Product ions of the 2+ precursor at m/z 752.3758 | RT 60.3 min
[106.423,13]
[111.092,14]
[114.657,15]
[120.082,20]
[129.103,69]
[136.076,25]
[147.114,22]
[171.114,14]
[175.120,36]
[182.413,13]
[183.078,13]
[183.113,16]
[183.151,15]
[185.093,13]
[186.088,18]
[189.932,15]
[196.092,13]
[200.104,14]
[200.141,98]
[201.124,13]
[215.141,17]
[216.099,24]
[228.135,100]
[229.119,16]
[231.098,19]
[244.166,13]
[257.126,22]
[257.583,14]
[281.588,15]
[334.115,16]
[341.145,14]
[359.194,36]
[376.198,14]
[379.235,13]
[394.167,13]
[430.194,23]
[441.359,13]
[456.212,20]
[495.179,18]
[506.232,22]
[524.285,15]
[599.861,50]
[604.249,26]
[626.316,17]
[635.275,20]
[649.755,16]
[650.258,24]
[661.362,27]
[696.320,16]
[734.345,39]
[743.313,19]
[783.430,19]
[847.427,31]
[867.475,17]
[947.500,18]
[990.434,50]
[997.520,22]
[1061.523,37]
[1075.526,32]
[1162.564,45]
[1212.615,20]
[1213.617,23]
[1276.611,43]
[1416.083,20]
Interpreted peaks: b2 (228.14) | a2 (200.14) | y1-18 (129.10) | y10 (1162.56) | y11 (1276.61) | y6 (734.35) | y9 (1061.52) | y3 (359.19) | y7 (847.43) | y11-64 M+1 (1213.62) | NTDV internal (430.19) | y4 (506.23) | y9-64 (997.52) | y1 (147.11) | y11-64 (1212.62) | y5 (635.28) | y7-64 (783.43)
Top candidate: NLNTDVIVEM(+15.99)PDK
How sure: 0.99
Modified residues: oxidation on M10
Molecular formula: C63H106N16O24S
Calculated mass: 1502.7287 Da
Bonds covered: 9 of 12

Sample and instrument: The study compares how the proteome of coral tissue and skeletal matrix of Montipora capitata responds to thermal bleaching. Colonies were split into clonal halves kept at ambient (about 25 °C) or raised (about 30 °C) temperature. The runs deposited here are skeletal matrix samples from non-bleached corals. Digestion of the proteins employed trypsin. The spectra come from Q Exactive, and fragmentation was by HCD.